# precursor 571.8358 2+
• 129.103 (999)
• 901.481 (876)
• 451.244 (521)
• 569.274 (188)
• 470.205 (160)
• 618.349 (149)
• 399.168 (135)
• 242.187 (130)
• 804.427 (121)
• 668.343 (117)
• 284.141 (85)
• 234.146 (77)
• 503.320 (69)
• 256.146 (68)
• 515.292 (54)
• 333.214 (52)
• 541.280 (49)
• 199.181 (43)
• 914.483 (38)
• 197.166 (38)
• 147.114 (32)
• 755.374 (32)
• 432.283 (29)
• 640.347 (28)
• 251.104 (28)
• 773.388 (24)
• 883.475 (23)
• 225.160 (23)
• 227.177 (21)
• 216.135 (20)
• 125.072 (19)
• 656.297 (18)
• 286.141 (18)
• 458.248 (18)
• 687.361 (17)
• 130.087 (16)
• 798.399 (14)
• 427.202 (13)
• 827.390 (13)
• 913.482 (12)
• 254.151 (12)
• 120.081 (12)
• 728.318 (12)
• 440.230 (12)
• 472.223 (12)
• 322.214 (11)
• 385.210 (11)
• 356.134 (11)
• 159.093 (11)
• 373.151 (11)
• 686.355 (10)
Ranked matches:
1. LKPWDAVVSK (confidence 0.99)
Formula: C54H87N13O14; Theoretical neutral mass: 1141.6495 Da; Explained intensity: 90%; From protein: Sodium-dependent phosphate transport protein 2B (SLC34A2, O95436); Residues: 600-609; Organism: Homo sapiens; Observed mass: 1141.657 Da
Labelled peaks:
y1-H2O 129.103
y1-NH3 130.087
y1 147.114
immonium W 159.093
y2-H2O 216.135
b2-NH3 225.160
y2 234.146
b2 242.187
int PW-CO 256.146
int PW 284.141
int DAV 286.141
b3-NH3 322.214
y3 333.214
int WDA 373.151
int DAVV 385.210
int PWD 399.168
y4 432.283
y8²⁺ 451.244
int PWDA 470.205
int WDAV 472.223
y5 503.320
y9²⁺ 515.292
int PWDAV 569.274
y6 618.349
b5 640.347
int PWDAVV 668.343
y7 804.427
y8-H2O 883.475
y8 901.481

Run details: Origin (species): Homo sapiens. Fragmentation = HCD.